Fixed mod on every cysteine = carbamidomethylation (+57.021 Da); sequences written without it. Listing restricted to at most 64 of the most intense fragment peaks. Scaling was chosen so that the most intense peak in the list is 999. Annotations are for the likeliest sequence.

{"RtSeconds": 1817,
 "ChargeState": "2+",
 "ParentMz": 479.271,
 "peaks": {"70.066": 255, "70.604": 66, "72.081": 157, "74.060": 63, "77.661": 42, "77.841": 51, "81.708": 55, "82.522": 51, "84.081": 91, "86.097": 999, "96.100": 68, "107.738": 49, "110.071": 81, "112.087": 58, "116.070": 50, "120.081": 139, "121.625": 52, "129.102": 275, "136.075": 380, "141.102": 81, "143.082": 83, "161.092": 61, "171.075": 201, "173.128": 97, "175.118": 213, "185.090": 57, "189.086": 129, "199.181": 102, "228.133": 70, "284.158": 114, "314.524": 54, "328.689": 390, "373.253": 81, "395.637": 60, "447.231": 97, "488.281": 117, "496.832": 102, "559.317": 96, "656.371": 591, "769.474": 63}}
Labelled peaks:
175.118	y(1)
373.253	y(3)
488.281	y(4)
559.317	y(5)
656.371	y(6)
328.689	y(6)^2+
189.086	b(2)
171.075	b(2)-H2O
284.158	b(3)-H2O
161.092	a(2)
70.066	P immonium
72.081	V immonium
74.060	T immonium
86.097	L/I immonium
112.087	R-NH3 immonium
Match: STLPADVVR, probability 0.99
Monoisotopic mass: 956.5291 Da
Intensity explained: 60%
Bonds covered: 6 of 8
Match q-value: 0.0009
Source protein: Pre-mRNA-splicing ATP-dependent RNA helicase PRP28 (ASPBRDRAFT_55768, A0A1L9UHM7)
Protein's organism: Aspergillus brasiliensis
Order not shown by the fragments: S1-T2

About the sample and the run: Taxon: Aspergillus brasiliensis CBS 101740. Sample details: strain: CBS 101740; material: conidia; treatment: untreated control; dose: 0 J/cm2. Protease for the digest: trypsin. The measurements were made on Q Exactive HF.